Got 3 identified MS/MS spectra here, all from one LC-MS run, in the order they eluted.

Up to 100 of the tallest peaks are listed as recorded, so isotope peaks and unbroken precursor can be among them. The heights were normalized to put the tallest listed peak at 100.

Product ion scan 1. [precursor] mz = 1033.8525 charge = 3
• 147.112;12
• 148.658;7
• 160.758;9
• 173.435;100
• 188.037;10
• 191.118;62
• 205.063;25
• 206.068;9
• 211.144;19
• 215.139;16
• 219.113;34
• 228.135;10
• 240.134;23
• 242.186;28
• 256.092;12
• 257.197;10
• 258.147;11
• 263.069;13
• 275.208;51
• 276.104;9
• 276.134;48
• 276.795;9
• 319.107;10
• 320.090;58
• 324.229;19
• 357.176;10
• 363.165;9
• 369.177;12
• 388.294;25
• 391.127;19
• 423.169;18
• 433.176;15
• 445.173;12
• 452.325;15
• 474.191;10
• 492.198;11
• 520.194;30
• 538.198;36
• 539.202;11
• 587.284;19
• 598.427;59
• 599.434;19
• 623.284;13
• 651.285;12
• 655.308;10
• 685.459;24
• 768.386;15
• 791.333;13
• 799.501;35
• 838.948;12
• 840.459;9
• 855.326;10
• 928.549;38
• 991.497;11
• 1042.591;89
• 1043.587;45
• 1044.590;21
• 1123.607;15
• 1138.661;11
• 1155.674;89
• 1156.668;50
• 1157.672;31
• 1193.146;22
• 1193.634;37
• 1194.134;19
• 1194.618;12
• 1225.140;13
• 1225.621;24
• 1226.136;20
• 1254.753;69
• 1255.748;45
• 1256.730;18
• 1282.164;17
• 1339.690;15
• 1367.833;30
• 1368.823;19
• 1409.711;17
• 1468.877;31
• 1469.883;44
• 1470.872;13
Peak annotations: 147.112 = y1 | 191.118 = a2 | 205.063 = internal GM[Oxidation] | 206.068 = internal GM[Oxidation] iso1 | 211.144 = internal PI | 215.139 = internal TL | 219.113 = b2 | 228.135 = internal IN | 240.134 = internal EK-H2O | 242.186 = internal IK | 257.197 = y2-H2O | 258.147 = internal EK | 263.069 = internal M[Oxidation]D | 275.208 = y2 | 276.104 = internal AGM[Oxidation] | 276.134 = b3 | 319.107 = internal GM[Oxidation]N | 320.090 = internal GM[Oxidation]D | 324.229 = internal PII | 357.176 = internal INE | 388.294 = y3 | 391.127 = internal AGM[Oxidation]D | 423.169 = b4 | 433.176 = internal GM[Oxidation]DL | 452.325 = internal PIIK | 520.194 = b5-H2O | 538.198 = b5 | 539.202 = b5 iso1 | 587.284 = b6-CH4SO | 598.427 = y5 | 599.434 = y5 iso1 | 623.284 = a6 | 651.285 = b6 | 685.459 = y6 | 799.501 = y7 | 855.326 = b8 | 928.549 = y8 | 1042.591 = y9 | 1043.587 = y9 iso1 | 1044.590 = y9 iso2 | 1138.661 = y10-NH3 | 1155.674 = y10 | 1156.668 = y10 iso1 | 1157.672 = y10 iso2 | 1225.140 = y21^2 | 1254.753 = y11 | 1255.748 = y11 iso1 | 1367.833 = y12 | 1468.877 = y13 | 1469.883 = y13 iso1
Ranking:
1) FAGM[Oxidation]DLGM[Oxidation]NFEEEKTLVINENSPIIKK [near certain]

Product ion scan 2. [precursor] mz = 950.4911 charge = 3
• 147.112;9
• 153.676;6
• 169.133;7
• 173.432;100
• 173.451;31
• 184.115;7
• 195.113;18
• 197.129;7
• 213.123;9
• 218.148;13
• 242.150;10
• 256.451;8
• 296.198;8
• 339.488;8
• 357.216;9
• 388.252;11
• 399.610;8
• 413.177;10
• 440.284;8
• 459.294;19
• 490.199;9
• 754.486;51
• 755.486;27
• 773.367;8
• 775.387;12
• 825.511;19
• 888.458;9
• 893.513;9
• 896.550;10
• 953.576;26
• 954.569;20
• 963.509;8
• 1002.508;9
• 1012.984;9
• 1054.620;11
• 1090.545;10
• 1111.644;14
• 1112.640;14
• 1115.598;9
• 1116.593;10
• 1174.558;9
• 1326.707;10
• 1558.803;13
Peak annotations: 147.112 = y1 | 218.148 = y2 | 242.150 = internal AGL | 296.198 = internal PVV | 388.252 = y4 | 459.294 = y5 | 754.486 = y8 | 755.486 = y8 iso1 | 825.511 = y9 | 896.550 = y10 | 953.576 = y11 | 1054.620 = y12 | 1090.545 = b10 | 1111.644 = y13 | 1112.640 = y13 iso1 | 1174.558 = b11-NH3 | 1326.707 = y16
Ranking:
1) LLQGADM[Oxidation]VFVTAGM[Oxidation]GGGTGTGAAPVVAGLAK [very likely]

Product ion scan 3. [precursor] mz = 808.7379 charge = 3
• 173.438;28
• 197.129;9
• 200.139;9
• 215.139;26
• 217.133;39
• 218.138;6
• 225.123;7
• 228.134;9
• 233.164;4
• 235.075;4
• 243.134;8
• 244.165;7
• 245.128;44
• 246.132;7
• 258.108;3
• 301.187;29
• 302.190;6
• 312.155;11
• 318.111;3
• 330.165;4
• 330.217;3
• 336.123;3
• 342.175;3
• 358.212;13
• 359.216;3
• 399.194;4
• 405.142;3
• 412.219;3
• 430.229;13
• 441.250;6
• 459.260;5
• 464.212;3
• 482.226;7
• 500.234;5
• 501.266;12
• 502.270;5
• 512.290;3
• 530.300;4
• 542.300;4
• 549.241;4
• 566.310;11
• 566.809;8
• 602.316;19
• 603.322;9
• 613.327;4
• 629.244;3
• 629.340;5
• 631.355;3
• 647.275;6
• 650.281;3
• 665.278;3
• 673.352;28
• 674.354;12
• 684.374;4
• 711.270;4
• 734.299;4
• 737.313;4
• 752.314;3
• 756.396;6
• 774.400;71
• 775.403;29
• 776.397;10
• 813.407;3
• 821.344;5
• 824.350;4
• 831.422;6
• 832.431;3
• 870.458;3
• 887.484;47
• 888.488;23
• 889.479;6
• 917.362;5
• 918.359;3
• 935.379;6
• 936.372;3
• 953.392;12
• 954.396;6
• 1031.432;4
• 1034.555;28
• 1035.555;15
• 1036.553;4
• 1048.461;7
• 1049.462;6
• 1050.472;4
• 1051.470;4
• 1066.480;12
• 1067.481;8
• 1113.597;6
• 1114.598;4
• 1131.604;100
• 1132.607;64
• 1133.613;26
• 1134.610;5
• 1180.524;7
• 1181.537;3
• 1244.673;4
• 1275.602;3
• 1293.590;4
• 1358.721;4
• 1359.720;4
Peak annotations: 200.139 = internal NI-CO | 215.139 = a2 | 217.133 = internal PF-CO | 218.138 = internal PF-CO iso1 | 225.123 = b2-H2O | 228.134 = internal NI | 235.075 = internal M[Oxidation]S | 243.134 = b2 | 244.165 = y2 | 245.128 = internal PF | 246.132 = internal PF iso1 | 258.108 = internal AEG | 301.187 = y3 | 302.190 = y3 iso1 | 312.155 = b3-H2O | 318.111 = internal STM[Oxidation]-H2O | 330.165 = b3 | 336.123 = internal STM[Oxidation] | 342.175 = internal NIN | 358.212 = internal LPF | 359.216 = internal LPF iso1 | 399.194 = b4-H2O | 412.219 = y4-H2O | 430.229 = y4 | 459.260 = internal PFIT | 500.234 = b5-H2O | 501.266 = y5 | 502.270 = y5 iso1 | 530.300 = internal PFITA | 566.310 = y11^2 | 566.809 = y11^2 iso1 | 602.316 = y6 | 603.322 = y6 iso1 | 647.275 = b6-H2O | 665.278 = b6 | 673.352 = y7 | 674.354 = y7 iso1 | 734.299 = b7-H2O | 752.314 = b7 | 756.396 = y8-H2O | 774.400 = y8 | 775.403 = y8 iso1 | 821.344 = b8-H2O | 870.458 = y9-NH3 | 887.484 = y9 | 888.488 = y9 iso1 | 935.379 = b9-H2O | 953.392 = b9 | 954.396 = b9 iso1 | 1034.555 = y10 | 1035.555 = y10 iso1 | 1036.553 = y10 iso2 | 1048.461 = b10-H2O | 1049.462 = b10-H2O iso1 | 1050.472 = b10-H2O iso2 | 1051.470 = b10-H2O iso3 | 1066.480 = b10 | 1067.481 = b10 iso1 | 1113.597 = y11-H2O | 1114.598 = y11-H2O iso1 | 1131.604 = y11 | 1132.607 = y11 iso1 | 1133.613 = y11 iso2 | 1134.610 = y11 iso3 | 1180.524 = b11 | 1181.537 = b11 iso1 | 1244.673 = y12 | 1275.602 = b12-H2O | 1293.590 = b12 | 1358.721 = y13 | 1359.720 = y13 iso1
Ranking:
1) ELSSTM[Oxidation]SSNINLPFITATAEGPK [near certain]

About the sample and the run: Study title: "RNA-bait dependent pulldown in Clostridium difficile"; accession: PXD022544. Species sampled: Clostridioides difficile 630. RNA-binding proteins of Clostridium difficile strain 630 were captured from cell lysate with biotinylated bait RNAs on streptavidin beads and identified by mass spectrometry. Sample conditions: strain: 630; material: cell lysate; extract: RNA-bait pull-down eluate (streptavidin beads). Protease: trypsin. Spectra were recorded on Orbitrap Fusion using HCD fragmentation.